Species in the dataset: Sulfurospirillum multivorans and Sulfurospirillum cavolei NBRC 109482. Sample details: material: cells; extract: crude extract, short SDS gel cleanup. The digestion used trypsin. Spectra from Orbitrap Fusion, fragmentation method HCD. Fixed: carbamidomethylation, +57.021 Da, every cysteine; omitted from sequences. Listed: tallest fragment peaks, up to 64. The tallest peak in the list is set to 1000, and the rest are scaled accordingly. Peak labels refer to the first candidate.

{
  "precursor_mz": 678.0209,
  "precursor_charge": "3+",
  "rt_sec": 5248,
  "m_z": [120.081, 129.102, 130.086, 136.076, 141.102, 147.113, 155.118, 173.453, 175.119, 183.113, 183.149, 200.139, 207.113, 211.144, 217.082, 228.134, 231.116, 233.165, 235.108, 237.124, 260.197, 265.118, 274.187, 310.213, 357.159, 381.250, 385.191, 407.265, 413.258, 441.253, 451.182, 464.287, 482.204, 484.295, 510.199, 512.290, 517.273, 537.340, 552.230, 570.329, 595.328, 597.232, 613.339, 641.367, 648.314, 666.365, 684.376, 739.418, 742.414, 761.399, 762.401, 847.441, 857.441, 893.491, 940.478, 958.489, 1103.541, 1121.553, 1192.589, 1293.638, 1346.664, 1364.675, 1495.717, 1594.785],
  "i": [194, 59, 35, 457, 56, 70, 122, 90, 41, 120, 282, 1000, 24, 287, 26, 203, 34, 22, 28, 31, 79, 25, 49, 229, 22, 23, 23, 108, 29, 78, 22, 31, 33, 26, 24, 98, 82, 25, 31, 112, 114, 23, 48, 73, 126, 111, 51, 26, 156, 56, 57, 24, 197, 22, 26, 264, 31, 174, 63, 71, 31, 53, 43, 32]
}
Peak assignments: y1 +K (147.113); y2 +L (260.197); y3 +F (407.265); y4 +Y (570.329); y5 +A (641.367); y6 +T (742.414); y7 +D (857.441); y8 +T (958.489); y9 +Y (1121.553); y10 +A (1192.589); y11 +T (1293.638); y12 +A (1364.675); y13 +M (1495.717); y14 +V (1594.785); b2 +NI (228.134); b5 +PIV (537.340); b7 +MA (739.418); y1-H2O (129.102); y1-NH3 (130.086); y8-H2O (940.478); y9-H2O (1103.541); y12-H2O (1346.664); b9-H2O (893.491); a2 (200.139); int(IP-CO) (183.149); int(AY-CO) (207.113); int(IP) (211.144); int(TD) (217.082); int(VM) (231.116); int(AY) (235.108); int(YT-CO) (237.124); int(YT) (265.118); int(PIV) (310.213); int(PIVM) (441.253); int(AYTD) (451.182); int(PIVMA) (512.290); int(PIVMAT) (613.339); Imm-F (120.081); Imm-Y (136.076)
Putative peptide: NIPIVMATAYTDTAYFLK (confidence 99%)
Elemental formula: C95H146N20O27S; Calculated mass: 2031.0387 Da; Mass error: +1.1 ppm; Bonds covered: 15 of 17; Protein: Two-component response regulator (SMUL_1539, A0AA86AM61); Protein positions: 76-93; Stretches of unproven order: N1-I2, P3-I4